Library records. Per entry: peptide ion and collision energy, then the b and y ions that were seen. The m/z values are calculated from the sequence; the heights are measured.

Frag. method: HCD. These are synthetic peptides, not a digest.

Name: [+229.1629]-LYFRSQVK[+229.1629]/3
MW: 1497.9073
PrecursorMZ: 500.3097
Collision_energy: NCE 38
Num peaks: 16
238.176 1 y2²⁺
343.254 45 b1
376.276 100 y1
405.247 30 b4²⁺
423.772 5 y5²⁺
448.763 5 b5²⁺
475.344 64 y2
497.306 11 y6²⁺
506.318 75 b2
512.792 15 b6²⁺
562.327 6 b7²⁺
578.837 42 y7²⁺
603.403 17 y3
653.386 27 b3
690.435 32 y4
896.519 3 b5

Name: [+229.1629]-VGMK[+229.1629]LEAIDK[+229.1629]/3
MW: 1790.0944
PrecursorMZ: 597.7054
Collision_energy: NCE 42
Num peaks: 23
329.239 31 b1
376.276 100 y1
386.260 16 b2
437.783 17 b4²⁺
491.303 29 y2
494.325 12 b5²⁺
517.301 13 b3
558.846 41 b6²⁺
594.365 21 b7²⁺
604.387 15 y3
637.908 4 y7²⁺
650.907 8 b8²⁺
675.424 23 y4
703.428 4 y8²⁺
708.420 18 b9²⁺
731.939 19 y9²⁺
804.466 14 y5
874.558 2 b4
917.551 10 y6
1116.685 4 b6
1187.722 2 b7
1405.849 1 y8
1462.870 1 y9

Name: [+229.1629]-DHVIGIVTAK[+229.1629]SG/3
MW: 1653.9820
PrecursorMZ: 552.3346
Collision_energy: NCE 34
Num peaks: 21
163.071 3 y2
241.632 10 b2²⁺
291.166 23 b3²⁺
345.197 6 b1
346.711 2 y5²⁺
347.708 12 b4²⁺
376.219 100 b5²⁺
432.761 16 b6²⁺
482.256 64 b2
520.329 28 y3
581.324 37 b3
591.366 31 y4
692.414 60 y5
694.409 11 b4
751.430 33 b5
791.482 22 y6
864.514 9 b6
904.567 3 y7
961.588 12 y8
963.582 3 b7
1074.672 1 y9

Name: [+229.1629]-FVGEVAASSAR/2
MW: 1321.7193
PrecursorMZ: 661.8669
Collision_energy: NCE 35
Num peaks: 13
175.119 5 y1
377.239 8 b1
476.307 4 b2
533.328 1 b3
562.294 1 y6
661.363 3 y7
662.371 100 b4
761.440 4 b5
832.477 4 b6
847.427 5 y9
903.514 2 b7
946.495 6 y10
990.546 1 b8

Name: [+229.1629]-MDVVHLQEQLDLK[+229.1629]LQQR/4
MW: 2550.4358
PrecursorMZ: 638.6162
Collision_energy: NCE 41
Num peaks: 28
175.119 16 y1
303.178 3 y2
361.211 8 b1
406.220 37 b5²⁺
431.236 5 y3
451.293 2 y5²⁺
462.762 5 b6²⁺
476.238 58 b2
507.835 38 y6²⁺
526.792 5 b7²⁺
544.320 5 y4
565.348 8 y7²⁺
575.306 70 b3
591.313 6 b8²⁺
621.890 7 y8²⁺
626.697 2 y13³⁺
655.342 4 b9²⁺
670.048 2 b13³⁺
674.374 100 b4
685.919 10 y9²⁺
750.441 14 y10²⁺
811.433 8 b5
814.470 16 y11²⁺
871.012 14 y12²⁺
901.578 3 y5
939.542 3 y13²⁺
1014.662 2 y6
1129.689 2 y7

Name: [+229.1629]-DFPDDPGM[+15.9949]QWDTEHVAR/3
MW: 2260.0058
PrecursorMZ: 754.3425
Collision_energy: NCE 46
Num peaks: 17
175.119 45 y1
241.645 4 y4²⁺
246.156 18 y2
345.197 100 b1
356.690 1 y6²⁺
482.283 27 y4
492.266 66 b2
507.244 1 y8²⁺
589.318 5 b3
611.326 8 y5
704.345 38 b4
712.374 24 y6
819.372 81 b5
827.401 15 y7
973.446 9 b7
1013.480 7 y8
1141.538 3 y9

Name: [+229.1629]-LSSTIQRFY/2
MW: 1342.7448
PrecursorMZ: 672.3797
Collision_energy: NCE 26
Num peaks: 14
329.150 29 y2
343.254 48 b1
430.286 16 b2
508.309 98 b7²⁺
517.318 10 b3
581.843 75 b8²⁺
613.309 10 y4
618.366 39 b4
726.393 11 y5
731.450 58 b5
827.441 11 y6
859.509 24 b6
914.473 23 y7
1001.505 100 y8

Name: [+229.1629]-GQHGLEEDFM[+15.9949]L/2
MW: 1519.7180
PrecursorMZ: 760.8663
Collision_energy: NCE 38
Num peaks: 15
279.137 10 y2
287.192 3 b1
361.711 16 b5²⁺
415.250 12 b2
426.232 25 b6²⁺
490.754 18 b7²⁺
548.267 100 b8²⁺
552.309 19 b3
609.331 16 b4
621.801 8 b9²⁺
722.415 13 b5
851.457 9 b6
980.500 4 b7
1095.527 17 b8
1242.595 2 b9

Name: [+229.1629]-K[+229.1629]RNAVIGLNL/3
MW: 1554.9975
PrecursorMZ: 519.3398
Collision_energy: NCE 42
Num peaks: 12
132.102 11 y1
246.145 7 y2
372.268 2 b2²⁺
429.290 5 b3²⁺
464.808 23 b4²⁺
514.342 40 b5²⁺
570.885 22 b6²⁺
599.395 100 b7²⁺
655.937 12 b8²⁺
712.959 12 b9²⁺
1027.678 2 b5
1197.783 3 b7

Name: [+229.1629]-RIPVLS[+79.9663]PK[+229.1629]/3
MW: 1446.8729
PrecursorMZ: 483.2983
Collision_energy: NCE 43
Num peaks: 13
193.639 43 b1²⁺
237.168 22 y2²⁺
250.181 3 b2²⁺
298.708 36 b3²⁺
348.242 37 b4²⁺
376.276 84 y1
386.271 35 b1
404.784 15 b5²⁺
473.328 100 y2
499.355 7 b2
596.408 11 b3
695.477 20 b4
808.561 4 b5

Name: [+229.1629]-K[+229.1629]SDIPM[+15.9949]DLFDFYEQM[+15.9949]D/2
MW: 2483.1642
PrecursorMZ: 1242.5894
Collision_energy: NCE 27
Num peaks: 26
281.080 27 y2
409.139 32 y3
538.181 11 y4
587.428 16 b1
674.460 6 b2
687.889 9 b8²⁺
701.245 17 y5
761.423 11 b9²⁺
789.487 91 b3
818.936 71 b10²⁺
848.313 23 y6
892.471 45 b11²⁺
902.571 100 b4
963.340 9 y7
974.002 34 b12²⁺
1038.524 45 b13²⁺
1102.553 54 b14²⁺
1110.408 7 y8
1176.071 23 b15²⁺
1223.493 10 y9
1261.686 29 b7
1374.770 9 b8
1521.839 12 b9
1582.608 7 y12
1636.866 13 b10
1783.934 5 b11

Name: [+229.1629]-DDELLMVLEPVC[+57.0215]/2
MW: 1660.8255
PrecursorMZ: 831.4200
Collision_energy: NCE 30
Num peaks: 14
179.048 31 y1
278.117 13 y2
375.170 100 y3
460.224 3 b2
504.212 6 y4
589.267 3 b3
617.296 1 y5
702.351 7 b4
815.435 23 b5
946.475 35 b6
1045.544 38 b7
1158.628 24 b8
1287.670 50 b9
1483.792 1 b11